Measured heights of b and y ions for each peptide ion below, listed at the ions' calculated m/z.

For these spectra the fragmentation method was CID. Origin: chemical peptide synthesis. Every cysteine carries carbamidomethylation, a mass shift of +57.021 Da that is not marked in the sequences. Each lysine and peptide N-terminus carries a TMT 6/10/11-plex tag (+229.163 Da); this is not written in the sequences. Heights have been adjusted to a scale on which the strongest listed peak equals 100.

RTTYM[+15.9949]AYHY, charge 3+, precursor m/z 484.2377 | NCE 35
182.081(14) = y1
319.140(11) = y2
376.219(3) = b4^2
432.173(3) = y6^2
449.736(11) = b5^2
553.241(20) = y4
566.787(71) = b7^2
635.316(100) = b8^2

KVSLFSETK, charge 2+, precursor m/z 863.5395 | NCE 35
376.276(34) = y1
443.810(3) = b4^2
477.323(58) = y2
560.860(7) = b6^2
587.428(100) = b1
606.366(14) = y3
625.381(8) = b7^2
675.905(4) = b8^2
686.497(45) = b2
693.398(46) = y4
773.529(22) = b3
840.466(69) = y5
886.613(21) = b4
953.551(31) = y6
1033.681(34) = b5
1040.583(84) = y7
1120.713(18) = b6
1139.651(88) = y8
1249.756(61) = b7
1350.803(24) = b8

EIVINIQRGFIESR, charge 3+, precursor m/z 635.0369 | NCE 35
262.151(35) = y2
359.213(5) = b1
391.194(2) = y3
472.297(5) = b2
504.278(2) = y4
553.309(2) = y9^2
571.365(12) = b3
598.372(7) = b8^2
610.331(3) = y10^2
626.882(2) = b9^2
651.346(1) = y5
666.873(1) = y11^2
684.449(7) = b4
700.417(12) = b10^2
708.367(10) = y6
716.407(5) = y12^2
756.959(19) = b11^2
772.949(6) = y13^2
798.492(9) = b5
821.480(100) = b12^2
864.469(8) = y7
911.576(4) = b6
1039.635(1) = b7

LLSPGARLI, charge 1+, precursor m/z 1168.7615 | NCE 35
343.254(11) = b1
401.287(2) = y3
456.338(47) = b2
472.324(2) = y4
529.346(2) = y5
543.370(91) = b3
626.398(43) = y6
640.423(1) = b4
697.445(15) = b5
713.430(20) = y7
768.482(28) = b6
826.515(12) = y8
924.583(100) = b7
1037.667(46) = b8

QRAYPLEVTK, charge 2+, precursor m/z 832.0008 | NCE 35
376.276(100) = y1
477.323(25) = y2
514.330(38) = b2
544.309(12) = b7^2
575.339(12) = y8^2
576.392(62) = y3
585.367(25) = b3
644.367(12) = b9^2
653.390(25) = y9^2
705.434(25) = y4
748.430(38) = b4
915.571(75) = y6
958.567(12) = b6
1078.635(25) = y7
1087.610(100) = b7
1149.672(50) = y8
1186.678(25) = b8
1287.726(25) = b9
1305.773(25) = y9